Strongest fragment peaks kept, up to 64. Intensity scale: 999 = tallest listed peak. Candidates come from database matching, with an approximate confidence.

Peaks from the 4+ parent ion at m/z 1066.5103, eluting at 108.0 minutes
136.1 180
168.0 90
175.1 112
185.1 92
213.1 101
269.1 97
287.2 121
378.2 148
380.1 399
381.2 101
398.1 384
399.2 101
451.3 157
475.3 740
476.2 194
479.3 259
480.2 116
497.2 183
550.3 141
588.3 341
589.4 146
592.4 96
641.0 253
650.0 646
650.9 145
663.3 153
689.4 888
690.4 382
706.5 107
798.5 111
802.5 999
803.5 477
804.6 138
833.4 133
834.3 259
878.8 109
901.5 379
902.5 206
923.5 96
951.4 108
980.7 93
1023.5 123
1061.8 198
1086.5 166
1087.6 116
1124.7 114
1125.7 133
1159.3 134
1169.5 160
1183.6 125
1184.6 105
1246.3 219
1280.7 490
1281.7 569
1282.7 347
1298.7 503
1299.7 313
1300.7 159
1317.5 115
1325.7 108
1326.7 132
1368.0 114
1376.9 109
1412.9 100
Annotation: no ion series assigned
Candidate sequences: no reliable match

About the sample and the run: The sample under study is from Mus musculus. Nuclear extracts, anti-FLAG M2 magnetic bead IP, on-bead trypsin/LysC digestion, C18 StageTip desalting; nano-LC on 50 cm C18 column, 100 min gradient, Orbitrap Fusion with HCD fragmentation and ion trap MS2; label-free quantification. Recorded for this sample: strain: TX1072 female embryonic stem cell line or derived clone; material: embryonic stem cell nuclear extract; extract: anti-FLAG immunoprecipitation, on-bead digest. The digesting enzyme was trypsin. These are HCD spectra acquired on Orbitrap Fusion. The fragment scans are low resolution (about ±0.5 m/z).